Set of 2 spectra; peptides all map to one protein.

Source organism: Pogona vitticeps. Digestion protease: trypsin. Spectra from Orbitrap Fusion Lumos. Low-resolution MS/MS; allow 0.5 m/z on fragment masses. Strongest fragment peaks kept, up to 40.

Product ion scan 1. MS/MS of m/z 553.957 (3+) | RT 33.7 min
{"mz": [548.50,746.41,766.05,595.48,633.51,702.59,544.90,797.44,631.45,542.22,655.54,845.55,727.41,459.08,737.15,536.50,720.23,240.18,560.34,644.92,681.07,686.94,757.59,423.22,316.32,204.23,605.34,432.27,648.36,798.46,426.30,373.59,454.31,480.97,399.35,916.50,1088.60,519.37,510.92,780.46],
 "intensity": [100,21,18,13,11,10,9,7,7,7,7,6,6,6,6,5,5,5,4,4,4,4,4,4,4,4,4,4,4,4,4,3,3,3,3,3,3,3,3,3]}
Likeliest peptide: QKDVTGDAVDAKVEGK
Confidence: very high
Other candidates: -
Annotation:
746.41	y7+
766.05	y15++
595.48	y12++
702.59	y14++
544.90	y11++
797.44	b8-H2O+
631.45	y6+
845.55	y8+
727.41	b7-NH3+
459.08	y9++
240.18	b2-NH3+
560.34	y5+
644.92	y13++
423.22	y8++
204.23	y2+
432.27	y4+
798.46	b8-H2O+ M+1
454.31	b4-NH3+
916.50	y9+
1088.60	y11+

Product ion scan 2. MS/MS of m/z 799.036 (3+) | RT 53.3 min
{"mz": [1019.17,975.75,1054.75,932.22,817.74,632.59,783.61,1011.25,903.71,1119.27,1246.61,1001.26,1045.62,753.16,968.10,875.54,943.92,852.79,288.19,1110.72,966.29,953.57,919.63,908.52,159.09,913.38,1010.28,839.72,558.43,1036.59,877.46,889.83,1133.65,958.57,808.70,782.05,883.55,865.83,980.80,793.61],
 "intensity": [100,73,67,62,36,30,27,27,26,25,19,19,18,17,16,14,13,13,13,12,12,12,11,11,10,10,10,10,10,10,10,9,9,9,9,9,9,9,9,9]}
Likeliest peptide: SAEASSGGDEQLPQMSFDINRR
Confidence: very high
Other candidates: -
Annotation:
1019.17	y18++
975.75	y17++
1054.75	y19++
932.22	y16++
817.74	y13++
632.59	y10++
903.71	y15++
1119.27	y20++
1246.61	y10-NH3+
1045.62	y19-H2O++
753.16	y12++
852.79	b17-H2O++
288.19	b3+
919.63	b18++
159.09	b2+
558.43	y4+

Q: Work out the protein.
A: Synemin (SYNM, A0ABM5EWV9).